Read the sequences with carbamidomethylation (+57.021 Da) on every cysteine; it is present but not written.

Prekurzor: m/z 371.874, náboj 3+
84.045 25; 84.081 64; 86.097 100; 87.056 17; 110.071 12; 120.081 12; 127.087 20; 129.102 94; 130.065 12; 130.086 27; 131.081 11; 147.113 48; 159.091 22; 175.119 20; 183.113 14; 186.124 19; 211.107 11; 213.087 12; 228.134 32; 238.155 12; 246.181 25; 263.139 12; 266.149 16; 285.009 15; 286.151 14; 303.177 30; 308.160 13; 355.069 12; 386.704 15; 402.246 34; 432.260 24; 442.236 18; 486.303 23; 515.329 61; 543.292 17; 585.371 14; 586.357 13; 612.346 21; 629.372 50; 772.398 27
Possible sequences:
  NVKPDQWVK (99%)
Chemical formula: C51H80N14O14
Theoretical neutral mass: 1112.5978 Da
Explained intensity: 43%
Measured neutral mass: 1112.600 Da
Residues whose order the peaks leave open: N1-K3, P4-Q6
Interpreted peaks:
84.045 25 (imm. Q-NH3); 84.081 64 (imm. K-NH3); 86.097 100 (none); 87.056 17 (a1); 110.071 12 (none); 120.081 12 (none); 127.087 20 (none); 129.102 94 (y1-H2O); 130.065 12 (none); 130.086 27 (y1-NH3); 131.081 11 (none); 147.113 48 (y1); 159.091 22 (imm. W); 175.119 20 (none); 183.113 14 (none); 186.124 19 (a2); 211.107 11 (none); 213.087 12 (none); 228.134 32 (none); 238.155 12 (none); 246.181 25 (y2); 263.139 12 (none); 266.149 16 (none); 285.009 15 (none); 286.151 14 (none); 303.177 30 (none); 308.160 13 (none); 355.069 12 (none); 386.704 15 (y6²⁺); 402.246 34 (none); 432.260 24 (y3); 442.236 18 (y7-NH3²⁺); 486.303 23 (none); 515.329 61 (none); 543.292 17 (y4-NH3); 585.371 14 (none); 586.357 13 (none); 612.346 21 (none); 629.372 50 (none); 772.398 27 (y6)

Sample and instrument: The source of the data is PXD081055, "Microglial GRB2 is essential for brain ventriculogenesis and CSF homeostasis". organism=Mus musculus. The sample: material: whole brain; genotype: wild type (Grb2 fl/fl control). The digestion used trypsin. The peptide ions were fragmented by HCD; the mass spectrometer was Q Exactive Plus.